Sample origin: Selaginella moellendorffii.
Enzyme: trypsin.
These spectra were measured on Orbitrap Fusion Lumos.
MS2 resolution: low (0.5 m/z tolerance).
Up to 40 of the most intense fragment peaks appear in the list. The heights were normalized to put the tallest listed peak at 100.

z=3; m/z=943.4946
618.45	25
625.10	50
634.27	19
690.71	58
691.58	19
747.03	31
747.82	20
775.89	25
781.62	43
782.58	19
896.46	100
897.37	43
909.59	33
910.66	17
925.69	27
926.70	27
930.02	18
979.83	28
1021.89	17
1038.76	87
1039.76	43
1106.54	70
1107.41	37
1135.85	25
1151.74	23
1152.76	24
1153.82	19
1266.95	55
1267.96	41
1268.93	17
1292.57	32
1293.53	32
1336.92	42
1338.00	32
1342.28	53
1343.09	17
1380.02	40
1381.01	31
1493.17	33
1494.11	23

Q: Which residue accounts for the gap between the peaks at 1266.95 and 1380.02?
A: The spacing comes out at 113.07. That corresponds to leucine or isoleucine (L/I), residue mass 113.08.

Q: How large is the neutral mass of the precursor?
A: With 1.00728 as the proton mass, (m/z − 1.00728) × 3 = 2827.462 Da.

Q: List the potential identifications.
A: (+42.01)-VNIRPDEISSIILGQIEQYDQEVK
Chance of being right: 99%

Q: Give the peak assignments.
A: 618.45 y5+; 781.62 y6+; 909.59 y7+; 1038.76 y8+; 1151.74 y9+; 1336.92 y11+; 925.69 y16++; 1152.76 y20++; 979.83 b8+; 1266.95 b11+; 634.27 b11++; 1380.02 b12+; 690.71 b12++; 1493.17 b13+; 747.03 b13++; 775.89 b14++; 896.46 b16++; 1106.54 b19++; 1292.57 b22++; 1135.85 b10-H2O+; 782.58 y6+ 13C; 910.66 y7+ 13C; 1039.76 y8+ 13C; 1267.96 b11+ 13C; 1338.00 y11+ 13C; 1381.01 b12+ 13C; 1494.11 b13+ 13C

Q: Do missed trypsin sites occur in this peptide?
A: Zero missed sites.

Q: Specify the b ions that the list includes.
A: b8, b11, b12, b13, b14, b16, b19 and b22.